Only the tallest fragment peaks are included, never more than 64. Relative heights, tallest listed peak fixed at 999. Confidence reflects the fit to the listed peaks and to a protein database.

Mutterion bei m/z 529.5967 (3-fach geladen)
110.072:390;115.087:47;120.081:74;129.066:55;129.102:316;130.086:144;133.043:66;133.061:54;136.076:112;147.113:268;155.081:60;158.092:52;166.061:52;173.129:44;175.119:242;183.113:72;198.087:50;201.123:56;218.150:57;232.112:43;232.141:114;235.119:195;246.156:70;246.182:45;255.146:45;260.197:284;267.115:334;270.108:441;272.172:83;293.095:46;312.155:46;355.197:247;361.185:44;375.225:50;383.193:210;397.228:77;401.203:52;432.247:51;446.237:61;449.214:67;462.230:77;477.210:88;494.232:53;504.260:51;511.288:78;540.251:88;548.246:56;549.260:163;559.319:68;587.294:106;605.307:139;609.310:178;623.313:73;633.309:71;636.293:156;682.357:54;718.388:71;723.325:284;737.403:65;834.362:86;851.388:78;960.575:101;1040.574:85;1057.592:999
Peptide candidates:
1. PHSISTLQSSSTEGR (0.99)
Modified residues: none
Theoretical neutral mass: 1585.7696 Da
Share of listed intensity explained: 29%
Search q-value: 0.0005
Measured neutral mass: 1585.768 Da
Specificity: one end was not made by the enzyme
Stretches of unproven order: P1-H2, I4-T6
Identified fragments: immonium H = 110.072, y1-NH3 = 158.092, y1 = 175.119, y2 = 232.141, b2 = 235.119, b6^2 = 312.155, y3 = 361.185, y4 = 462.230, b5-H2O = 504.260, y5 = 549.260, b6-H2O = 605.307, b6 = 623.313, y12^2 = 633.309, y6 = 636.293, b7-H2O = 718.388, y7 = 723.325, y8-NH3 = 834.362, y8 = 851.388

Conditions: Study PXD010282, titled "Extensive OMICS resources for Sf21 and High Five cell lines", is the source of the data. The study covers Spodoptera frugiperda and Trichoplusia ni. The peptides result from digestion with trypsin. Fragment peaks have been charge-reduced to 1+ wherever their charge could be determined.